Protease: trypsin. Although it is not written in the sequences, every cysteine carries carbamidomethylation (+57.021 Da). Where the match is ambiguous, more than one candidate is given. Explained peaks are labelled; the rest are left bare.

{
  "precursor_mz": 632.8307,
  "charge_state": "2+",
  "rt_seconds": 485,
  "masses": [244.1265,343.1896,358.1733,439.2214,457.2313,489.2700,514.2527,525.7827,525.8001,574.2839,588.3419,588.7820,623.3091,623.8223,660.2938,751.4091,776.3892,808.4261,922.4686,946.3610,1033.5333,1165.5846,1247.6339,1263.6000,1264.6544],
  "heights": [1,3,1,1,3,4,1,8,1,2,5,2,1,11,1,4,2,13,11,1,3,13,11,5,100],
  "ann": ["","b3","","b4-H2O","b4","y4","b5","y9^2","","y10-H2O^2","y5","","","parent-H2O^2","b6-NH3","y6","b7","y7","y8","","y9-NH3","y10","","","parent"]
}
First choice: VDKNGYVNVTR
Reliability: very strong
Mods: none
Molecular formula: C54H89N17O18
Mass error: -8.1 ppm
Matched intensity: 89%
Backbone bonds with an ion: 7 of 10
Neutral mass: 1263.647 Da
Order not fixed by the main ion series: N8-R11